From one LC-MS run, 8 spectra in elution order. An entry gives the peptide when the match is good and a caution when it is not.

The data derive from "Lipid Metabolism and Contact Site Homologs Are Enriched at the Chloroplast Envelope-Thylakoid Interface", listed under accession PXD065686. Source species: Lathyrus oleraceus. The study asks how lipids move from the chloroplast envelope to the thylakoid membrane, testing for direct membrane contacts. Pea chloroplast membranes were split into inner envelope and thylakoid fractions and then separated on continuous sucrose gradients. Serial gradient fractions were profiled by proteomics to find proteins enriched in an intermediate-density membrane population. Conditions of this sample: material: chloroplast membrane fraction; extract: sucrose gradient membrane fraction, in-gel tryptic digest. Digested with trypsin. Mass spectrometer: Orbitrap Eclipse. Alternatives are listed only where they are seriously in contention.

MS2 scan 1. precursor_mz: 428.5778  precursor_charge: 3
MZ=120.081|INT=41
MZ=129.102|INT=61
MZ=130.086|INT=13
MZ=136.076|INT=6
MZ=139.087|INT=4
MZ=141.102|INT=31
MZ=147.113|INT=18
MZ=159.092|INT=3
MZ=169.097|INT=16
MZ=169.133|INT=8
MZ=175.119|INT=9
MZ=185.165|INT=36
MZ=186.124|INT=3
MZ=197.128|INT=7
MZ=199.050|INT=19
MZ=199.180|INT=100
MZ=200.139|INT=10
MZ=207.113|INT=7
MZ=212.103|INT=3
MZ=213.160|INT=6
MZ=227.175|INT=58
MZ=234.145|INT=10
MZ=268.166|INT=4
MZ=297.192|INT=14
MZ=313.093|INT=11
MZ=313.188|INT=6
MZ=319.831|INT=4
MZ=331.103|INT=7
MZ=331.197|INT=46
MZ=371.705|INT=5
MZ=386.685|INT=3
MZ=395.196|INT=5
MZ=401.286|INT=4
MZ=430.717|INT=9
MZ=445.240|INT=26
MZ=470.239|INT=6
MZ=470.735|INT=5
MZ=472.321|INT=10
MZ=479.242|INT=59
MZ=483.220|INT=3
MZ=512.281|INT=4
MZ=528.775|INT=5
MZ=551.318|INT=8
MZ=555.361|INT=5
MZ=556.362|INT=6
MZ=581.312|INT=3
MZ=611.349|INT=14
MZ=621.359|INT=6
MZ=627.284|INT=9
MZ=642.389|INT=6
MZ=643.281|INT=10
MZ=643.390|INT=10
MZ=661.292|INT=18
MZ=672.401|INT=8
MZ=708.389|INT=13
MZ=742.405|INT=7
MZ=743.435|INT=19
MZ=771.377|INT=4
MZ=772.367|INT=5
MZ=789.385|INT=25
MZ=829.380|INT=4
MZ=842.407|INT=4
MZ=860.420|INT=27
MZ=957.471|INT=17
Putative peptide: ILVPDFHQSVK via the M+1 peak
Posterior probability: 0.60
Alternative assignments: another sequence or form (0.40)
Peaks accounted for: 120.081 Imm-F, 129.102 y1-H2O, 130.086 y1-NH3, 147.113 y1, 199.180 a2, 227.175 b2, 319.831 y8^3, 430.717 y7^2, 470.239 y8-H2O^2, 479.242 y8^2, 528.775 y9^2, 842.407 y7-H2O, 860.420 y7, 957.471 y8

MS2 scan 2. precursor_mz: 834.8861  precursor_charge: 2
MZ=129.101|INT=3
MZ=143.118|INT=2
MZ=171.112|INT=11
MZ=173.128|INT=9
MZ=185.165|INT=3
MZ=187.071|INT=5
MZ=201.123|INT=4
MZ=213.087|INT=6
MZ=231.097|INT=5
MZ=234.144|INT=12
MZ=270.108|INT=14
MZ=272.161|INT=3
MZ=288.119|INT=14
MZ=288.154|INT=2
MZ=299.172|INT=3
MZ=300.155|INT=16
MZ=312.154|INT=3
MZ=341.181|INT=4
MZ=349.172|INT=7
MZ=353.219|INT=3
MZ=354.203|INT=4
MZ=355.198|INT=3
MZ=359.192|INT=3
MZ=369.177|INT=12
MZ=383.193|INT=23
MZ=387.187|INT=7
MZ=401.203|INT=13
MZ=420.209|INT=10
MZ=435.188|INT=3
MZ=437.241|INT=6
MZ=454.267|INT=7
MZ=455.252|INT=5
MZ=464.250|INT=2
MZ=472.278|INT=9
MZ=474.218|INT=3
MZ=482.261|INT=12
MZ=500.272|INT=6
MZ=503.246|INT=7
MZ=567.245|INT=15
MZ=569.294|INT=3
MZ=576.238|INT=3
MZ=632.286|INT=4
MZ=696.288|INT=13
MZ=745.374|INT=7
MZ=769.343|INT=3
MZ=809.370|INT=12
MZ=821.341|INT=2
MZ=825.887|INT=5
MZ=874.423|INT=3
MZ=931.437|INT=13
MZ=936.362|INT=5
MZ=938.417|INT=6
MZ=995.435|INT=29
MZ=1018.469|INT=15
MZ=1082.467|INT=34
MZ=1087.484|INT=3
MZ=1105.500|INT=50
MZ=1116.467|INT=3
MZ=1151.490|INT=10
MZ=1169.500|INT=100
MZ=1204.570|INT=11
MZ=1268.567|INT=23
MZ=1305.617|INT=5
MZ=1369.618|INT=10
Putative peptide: LGQ[Deamidated]TVSSGELEM[Oxidation]ADSK
Posterior probability: 0.99
Peaks accounted for: 129.101 y1-H2O, 143.118 a2, 171.112 b2, 173.128 int(TV-CO), 187.071 int(GQ[Deamidated]), 201.123 int(TV), 213.087 int(Q[Deamidated]T-H2O), 231.097 int(Q[Deamidated]T), 234.144 y2, 270.108 int(GQ[Deamidated]T-H2O), 272.161 a3, 288.119 int(GQ[Deamidated]T), 288.154 int(TVS), 300.155 b3, 349.172 y3, 383.193 b4-H2O, 387.187 int(GQ[Deamidated]TV), 401.203 b4, 420.209 y4, 472.278 a5, 482.261 b5-H2O, 500.272 b5, 503.246 y5-CH4SO, 567.245 y5, 569.294 b6-H2O, 632.286 y6-CH4SO, 696.288 y6, 745.374 y7-CH4SO, 769.343 y15-H2O^2, 809.370 y7, 825.887 precursor-H2O^2, 931.437 y9-CH4SO, 938.417 y8, 995.435 y9, 1018.469 y10-CH4SO, 1082.467 y10, 1105.500 y11-CH4SO, 1151.490 y11-H2O, 1169.500 y11, 1204.570 y12-CH4SO, 1268.567 y12, 1305.617 y13-CH4SO, 1369.618 y13

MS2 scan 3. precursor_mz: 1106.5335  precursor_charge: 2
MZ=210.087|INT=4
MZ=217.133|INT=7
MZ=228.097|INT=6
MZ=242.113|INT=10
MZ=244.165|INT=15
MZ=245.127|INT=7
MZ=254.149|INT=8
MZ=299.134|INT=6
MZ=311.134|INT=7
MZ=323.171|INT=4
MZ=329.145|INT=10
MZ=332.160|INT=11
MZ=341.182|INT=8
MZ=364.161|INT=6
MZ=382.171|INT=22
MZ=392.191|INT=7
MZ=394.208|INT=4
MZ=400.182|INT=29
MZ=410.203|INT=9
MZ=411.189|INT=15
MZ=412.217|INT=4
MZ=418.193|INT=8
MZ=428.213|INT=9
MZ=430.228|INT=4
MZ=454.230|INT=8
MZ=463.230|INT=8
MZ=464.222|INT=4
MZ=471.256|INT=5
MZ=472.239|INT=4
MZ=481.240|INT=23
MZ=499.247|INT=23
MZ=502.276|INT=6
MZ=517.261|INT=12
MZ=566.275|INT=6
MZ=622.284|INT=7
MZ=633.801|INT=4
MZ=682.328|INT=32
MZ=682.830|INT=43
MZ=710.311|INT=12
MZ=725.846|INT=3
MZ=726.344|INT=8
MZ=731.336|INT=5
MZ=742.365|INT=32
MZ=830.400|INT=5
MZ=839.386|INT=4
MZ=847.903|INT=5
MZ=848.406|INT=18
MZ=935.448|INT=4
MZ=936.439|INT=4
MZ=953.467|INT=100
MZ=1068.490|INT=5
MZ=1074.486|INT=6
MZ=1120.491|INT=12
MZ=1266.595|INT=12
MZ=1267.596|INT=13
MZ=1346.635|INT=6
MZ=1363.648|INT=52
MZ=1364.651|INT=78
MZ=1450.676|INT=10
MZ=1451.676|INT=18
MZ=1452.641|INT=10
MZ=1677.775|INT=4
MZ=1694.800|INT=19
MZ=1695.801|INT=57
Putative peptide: ASSATVPFSPPTDPNPQSGEPK via the M+1 peak
Posterior probability: 0.99
Peaks accounted for: 217.133 int(PF-CO), 228.097 b3-H2O, 244.165 y2, 245.127 int(PF), 299.134 b4-H2O, 332.160 int(PFS), 400.182 b5-H2O, 411.189 int(PPTD), 412.217 y4-H2O, 418.193 b5, 430.228 y4, 499.247 b6-H2O, 517.261 b6, 622.284 int(PPTDPN), 633.801 y12^2, 682.328 y13^2, 682.830 y13^2+i, 725.846 y14^2, 726.344 y14^2+i, 742.365 y7, 830.400 b9-H2O, 839.386 y8-NH3, 847.903 y16^2, 848.406 b9, 935.448 y9-H2O, 936.439 y9-NH3, 953.467 y9, 1068.490 y10, 1266.595 y12, 1267.596 y12+i, 1363.648 y13, 1364.651 y13+i, 1450.676 y14, 1451.676 b15-H2O, 1677.775 b17-NH3, 1694.800 b17, 1695.801 b17+i

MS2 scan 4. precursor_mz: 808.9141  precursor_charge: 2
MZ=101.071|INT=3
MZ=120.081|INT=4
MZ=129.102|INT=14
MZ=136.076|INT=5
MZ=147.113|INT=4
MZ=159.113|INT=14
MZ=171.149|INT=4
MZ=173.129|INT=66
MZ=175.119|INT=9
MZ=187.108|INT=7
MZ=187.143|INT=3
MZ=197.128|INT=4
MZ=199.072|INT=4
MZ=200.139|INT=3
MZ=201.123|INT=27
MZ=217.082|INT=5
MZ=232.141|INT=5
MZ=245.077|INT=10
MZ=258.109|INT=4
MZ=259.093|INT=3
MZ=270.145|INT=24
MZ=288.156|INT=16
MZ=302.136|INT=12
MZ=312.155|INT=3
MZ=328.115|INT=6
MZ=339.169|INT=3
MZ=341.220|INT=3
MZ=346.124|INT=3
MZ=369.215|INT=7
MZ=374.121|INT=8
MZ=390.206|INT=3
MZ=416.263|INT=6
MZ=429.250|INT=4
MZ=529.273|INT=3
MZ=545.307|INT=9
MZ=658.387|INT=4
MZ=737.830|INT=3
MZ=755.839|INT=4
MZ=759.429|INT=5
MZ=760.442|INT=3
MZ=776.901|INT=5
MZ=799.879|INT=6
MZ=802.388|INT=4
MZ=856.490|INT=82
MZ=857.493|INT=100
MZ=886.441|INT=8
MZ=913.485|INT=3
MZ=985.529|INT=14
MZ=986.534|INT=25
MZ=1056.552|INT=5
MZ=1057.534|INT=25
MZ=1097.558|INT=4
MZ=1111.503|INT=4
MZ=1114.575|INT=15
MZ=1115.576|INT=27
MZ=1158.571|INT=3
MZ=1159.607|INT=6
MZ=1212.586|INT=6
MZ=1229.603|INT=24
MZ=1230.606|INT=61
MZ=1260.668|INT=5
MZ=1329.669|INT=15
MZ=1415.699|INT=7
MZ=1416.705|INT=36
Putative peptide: TVSVDEEPTIEQLR via the M+1 peak
Posterior probability: 0.99
Peaks accounted for: 101.071 Imm-Q, 173.129 a2, 175.119 y1, 201.123 b2, 270.145 b3-H2O, 288.156 b3, 302.136 int(SVD), 369.215 b4-H2O, 374.121 int(DEE), 416.263 y3, 545.307 y4, 658.387 y5, 759.429 y6, 856.490 y7, 857.493 y7+i, 985.529 y8, 986.534 y8+i, 1097.558 y9-NH3, 1114.575 y9, 1115.576 y9+i, 1212.586 y10-NH3, 1229.603 y10, 1230.606 y10+i, 1415.699 y12, 1416.705 y12+i

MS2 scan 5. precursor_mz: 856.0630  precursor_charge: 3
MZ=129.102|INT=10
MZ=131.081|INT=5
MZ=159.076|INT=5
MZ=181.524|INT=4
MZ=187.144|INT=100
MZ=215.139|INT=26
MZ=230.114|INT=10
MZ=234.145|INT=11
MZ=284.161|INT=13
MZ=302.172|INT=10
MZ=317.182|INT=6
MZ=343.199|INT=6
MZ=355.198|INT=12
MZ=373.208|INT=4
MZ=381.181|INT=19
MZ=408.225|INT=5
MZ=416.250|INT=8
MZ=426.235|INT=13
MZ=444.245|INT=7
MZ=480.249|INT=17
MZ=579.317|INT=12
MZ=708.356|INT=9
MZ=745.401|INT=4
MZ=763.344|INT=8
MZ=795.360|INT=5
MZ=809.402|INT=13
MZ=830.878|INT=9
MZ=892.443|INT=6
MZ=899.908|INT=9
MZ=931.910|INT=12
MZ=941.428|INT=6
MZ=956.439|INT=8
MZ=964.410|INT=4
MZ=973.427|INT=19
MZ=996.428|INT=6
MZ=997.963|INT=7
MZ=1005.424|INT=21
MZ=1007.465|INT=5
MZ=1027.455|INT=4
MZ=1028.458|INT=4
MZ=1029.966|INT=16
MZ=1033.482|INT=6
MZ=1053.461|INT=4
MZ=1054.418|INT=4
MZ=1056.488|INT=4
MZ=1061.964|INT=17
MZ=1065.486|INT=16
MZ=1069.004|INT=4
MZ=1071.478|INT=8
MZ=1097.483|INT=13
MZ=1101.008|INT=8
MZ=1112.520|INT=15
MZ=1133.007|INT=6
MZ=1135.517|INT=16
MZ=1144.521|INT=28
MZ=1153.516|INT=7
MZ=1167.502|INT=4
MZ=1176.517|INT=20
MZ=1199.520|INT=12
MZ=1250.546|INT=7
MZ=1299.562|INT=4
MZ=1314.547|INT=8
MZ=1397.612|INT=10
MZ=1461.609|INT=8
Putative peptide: TLSAALM[Oxidation]SDAKFDGADMTEVVM[Dioxidation]SK
Posterior probability: 0.45
Alternative assignments: TLSAALM[Oxidation]SDAKFDGADM[Dioxidation]TEVVMSK (0.40); another sequence or form (0.15)
Peaks accounted for (first sequence): 129.102 y1-H2O, 131.081 int(SA-CO), 159.076 int(SA), 187.144 a2, 215.139 b2, 230.114 int(SAA), 234.145 y2, 284.161 b3-H2O, 302.172 b3, 343.199 int(LSAA), 355.198 b4-H2O, 373.208 b4, 416.250 a5, 426.235 b5-H2O, 444.245 b5, 795.360 y14^2, 830.878 y15^2, 931.910 y17^2, 956.439 y8, 973.427 y18-CH4SO^2, 996.428 y18-H2O^2, 1005.424 y18^2, 1027.455 b20-NH3^2, 1029.966 y19-CH4SO^2, 1053.461 y9-H2O, 1061.964 y19^2, 1065.486 y20-CH4SO^2, 1071.478 y9, 1097.483 y20^2, 1101.008 y21-CH4SO^2, 1133.007 y21^2, 1144.521 y22-CH4SO^2, 1167.502 y22-H2O^2, 1176.517 y22^2, 1199.520 y11, 1314.547 y12, 1461.609 y13

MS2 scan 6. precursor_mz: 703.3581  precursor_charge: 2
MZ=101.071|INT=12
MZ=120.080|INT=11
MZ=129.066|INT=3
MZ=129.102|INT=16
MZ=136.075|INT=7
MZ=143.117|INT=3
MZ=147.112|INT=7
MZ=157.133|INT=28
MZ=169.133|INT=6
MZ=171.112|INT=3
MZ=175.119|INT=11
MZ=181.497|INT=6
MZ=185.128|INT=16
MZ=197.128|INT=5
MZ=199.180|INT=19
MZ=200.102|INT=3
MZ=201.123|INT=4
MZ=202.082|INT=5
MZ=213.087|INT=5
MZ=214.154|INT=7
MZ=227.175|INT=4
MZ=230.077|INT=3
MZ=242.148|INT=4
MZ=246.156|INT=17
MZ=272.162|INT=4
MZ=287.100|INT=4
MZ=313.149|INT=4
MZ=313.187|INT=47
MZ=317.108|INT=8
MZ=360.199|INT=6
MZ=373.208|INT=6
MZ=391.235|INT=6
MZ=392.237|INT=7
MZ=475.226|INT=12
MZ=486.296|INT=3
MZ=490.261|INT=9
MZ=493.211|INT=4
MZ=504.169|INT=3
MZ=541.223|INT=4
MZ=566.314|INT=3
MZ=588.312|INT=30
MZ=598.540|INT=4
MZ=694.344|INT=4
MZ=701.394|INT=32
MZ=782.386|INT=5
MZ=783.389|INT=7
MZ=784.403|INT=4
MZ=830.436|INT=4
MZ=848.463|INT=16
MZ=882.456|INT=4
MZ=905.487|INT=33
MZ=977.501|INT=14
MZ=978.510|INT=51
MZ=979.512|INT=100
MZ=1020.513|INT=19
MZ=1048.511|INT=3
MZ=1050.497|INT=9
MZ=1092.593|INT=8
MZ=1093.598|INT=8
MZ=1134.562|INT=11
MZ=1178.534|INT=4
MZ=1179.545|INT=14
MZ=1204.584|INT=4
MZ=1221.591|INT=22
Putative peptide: ALSNDGFLLN[Deamidated]NAR
Posterior probability: 0.85
Alternative assignments: ALSNDGFLLNN[Deamidated]AR (0.10)
Peaks accounted for (first sequence): 120.080 Imm-F, 157.133 a2, 175.119 y1, 185.128 b2, 246.156 y2, 272.162 b3, 287.100 int(NDG), 317.108 int(SND), 360.199 y3, 475.226 y4, 541.223 b6-NH3, 588.312 y5, 701.394 y6, 848.463 y7, 905.487 y8, 1020.513 y9, 1134.562 y10, 1221.591 y11

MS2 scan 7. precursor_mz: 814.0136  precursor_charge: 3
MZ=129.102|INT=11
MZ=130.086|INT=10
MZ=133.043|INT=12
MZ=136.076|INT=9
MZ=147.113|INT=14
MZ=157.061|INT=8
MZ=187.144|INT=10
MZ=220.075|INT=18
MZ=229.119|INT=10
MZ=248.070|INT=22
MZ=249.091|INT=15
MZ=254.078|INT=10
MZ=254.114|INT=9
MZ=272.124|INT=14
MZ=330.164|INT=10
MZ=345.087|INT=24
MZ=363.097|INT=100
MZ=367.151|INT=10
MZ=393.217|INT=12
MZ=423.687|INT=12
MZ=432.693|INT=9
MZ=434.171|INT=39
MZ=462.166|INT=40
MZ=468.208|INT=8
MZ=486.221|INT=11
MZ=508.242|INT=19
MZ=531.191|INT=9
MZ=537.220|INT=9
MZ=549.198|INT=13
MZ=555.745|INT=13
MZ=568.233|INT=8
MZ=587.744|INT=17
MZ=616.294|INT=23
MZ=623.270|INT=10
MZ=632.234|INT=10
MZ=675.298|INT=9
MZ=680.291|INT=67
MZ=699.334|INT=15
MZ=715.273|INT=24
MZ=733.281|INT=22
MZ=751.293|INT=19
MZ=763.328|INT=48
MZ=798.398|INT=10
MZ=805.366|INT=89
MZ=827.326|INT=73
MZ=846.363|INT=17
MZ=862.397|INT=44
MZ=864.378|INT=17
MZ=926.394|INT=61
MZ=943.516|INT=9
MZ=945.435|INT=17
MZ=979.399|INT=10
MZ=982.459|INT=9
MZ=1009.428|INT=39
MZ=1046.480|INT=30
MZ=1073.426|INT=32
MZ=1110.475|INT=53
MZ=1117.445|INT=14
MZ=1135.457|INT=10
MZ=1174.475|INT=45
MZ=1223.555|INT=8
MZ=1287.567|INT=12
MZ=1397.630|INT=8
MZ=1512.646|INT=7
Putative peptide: C[Carbamidomethyl]SDVSTTIDSSLTM[Dioxidation]VMGDDM[Oxidation]VK
Posterior probability: 0.70
Alternative assignments: C[Carbamidomethyl]SDVSTTIDSSLTMVM[Dioxidation]GDDM[Oxidation]VK (0.20)
Peaks accounted for (first sequence): 129.102 y1-H2O, 130.086 y1-NH3, 133.043 a1, 147.113 y1, 220.075 a2, 229.119 int(ID), 248.070 b2, 330.164 int(TID), 345.087 b3-H2O, 363.097 b3, 393.217 y3, 434.171 a4, 462.166 b4, 508.242 y4, 531.191 b5-H2O, 537.220 y9^2, 549.198 b5, 555.745 y10-CH4SO^2, 587.744 y10^2, 616.294 y6-CH4SO, 623.270 y5, 632.234 b6-H2O, 680.291 y6, 733.281 b7-H2O, 751.293 b7, 846.363 b8-H2O, 864.378 b8, 979.399 b9, 1009.428 y9-CH4SO, 1073.426 y9, 1110.475 y10-CH4SO, 1135.457 b11-H2O, 1174.475 y10, 1287.567 y11, 1397.630 y13-CH4SO, 1512.646 y14-CH4SO

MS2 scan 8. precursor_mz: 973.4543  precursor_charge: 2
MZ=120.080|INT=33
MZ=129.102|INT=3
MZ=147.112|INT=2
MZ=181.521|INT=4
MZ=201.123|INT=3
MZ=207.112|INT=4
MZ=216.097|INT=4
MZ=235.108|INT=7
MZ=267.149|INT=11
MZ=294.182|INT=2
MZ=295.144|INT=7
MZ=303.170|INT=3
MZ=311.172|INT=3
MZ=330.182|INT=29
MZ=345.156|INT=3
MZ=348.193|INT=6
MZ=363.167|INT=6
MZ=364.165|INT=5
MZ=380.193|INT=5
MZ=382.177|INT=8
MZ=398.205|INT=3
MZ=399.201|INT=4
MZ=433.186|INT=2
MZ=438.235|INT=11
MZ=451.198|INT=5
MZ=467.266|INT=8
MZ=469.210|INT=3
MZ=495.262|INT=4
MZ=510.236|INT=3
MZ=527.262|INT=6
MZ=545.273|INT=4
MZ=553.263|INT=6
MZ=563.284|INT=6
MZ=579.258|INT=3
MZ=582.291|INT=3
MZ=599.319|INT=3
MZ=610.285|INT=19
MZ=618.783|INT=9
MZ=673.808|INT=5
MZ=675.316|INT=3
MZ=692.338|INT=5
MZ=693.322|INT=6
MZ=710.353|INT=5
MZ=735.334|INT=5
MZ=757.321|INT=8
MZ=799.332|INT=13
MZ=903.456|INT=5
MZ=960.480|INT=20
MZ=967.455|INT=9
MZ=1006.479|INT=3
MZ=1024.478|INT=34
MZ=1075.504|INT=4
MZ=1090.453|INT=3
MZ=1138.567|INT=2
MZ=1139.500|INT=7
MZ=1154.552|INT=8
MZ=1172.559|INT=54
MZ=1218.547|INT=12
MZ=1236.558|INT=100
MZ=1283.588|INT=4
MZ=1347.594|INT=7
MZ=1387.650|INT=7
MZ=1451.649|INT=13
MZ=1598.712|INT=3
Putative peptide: LSFFSQPDGPLM[Oxidation]GN[Deamidated]GSFK
Posterior probability: 0.99
Peaks accounted for: 120.080 Imm-F, 129.102 y1-H2O, 147.112 y1, 201.123 b2, 207.112 int(SF-CO), 216.097 int(SQ), 235.108 int(SF), 267.149 int(FF-CO), 294.182 y2, 295.144 int(FF), 330.182 b3-H2O, 345.156 int(FSQ-H2O), 348.193 b3, 363.167 int(FSQ), 364.165 int(SFF-H2O), 382.177 int(SFF), 438.235 y4, 467.266 a4, 469.210 int(SFFS), 495.262 b4, 510.236 int(FFSQ), 553.263 y5, 582.291 b5, 610.285 y6, 618.783 y12^2, 673.808 y13-H2O^2, 692.338 b6-H2O, 693.322 b6-NH3, 710.353 b6, 757.321 y7, 903.456 y9-CH4SO, 960.480 y10-CH4SO, 967.455 y9, 1024.478 y10, 1075.504 y11-CH4SO, 1139.500 y11, 1172.559 b11-NH3, 1218.547 y12-H2O, 1236.558 y12, 1347.594 y13-NH3, 1387.650 y14-CH4SO, 1451.649 y14, 1598.712 y15